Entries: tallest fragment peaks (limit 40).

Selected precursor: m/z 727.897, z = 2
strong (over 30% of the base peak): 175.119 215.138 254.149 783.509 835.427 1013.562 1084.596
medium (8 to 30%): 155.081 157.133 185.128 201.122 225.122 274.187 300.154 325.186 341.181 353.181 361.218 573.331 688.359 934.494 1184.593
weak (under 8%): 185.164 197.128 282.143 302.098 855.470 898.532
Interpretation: ELGAADDPLLVSVR, 0.99
Cleavages seen: 8 of 13; Measured neutral mass: 1453.779 Da
Assignments:
175.12  y1
274.19  y2
361.22  y3
783.51  y7
898.53  y8
1013.56  y9
1084.60  y10
300.15  b3
225.12  b2-18
282.14  b3-18
353.18  b4-18
215.14  a2
302.10  int. ADD

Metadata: Sample details: organism: Homo sapiens; material: dental calculus (ancient). Cleaved with trypsin. Instrument of acquisition: Q Exactive HF.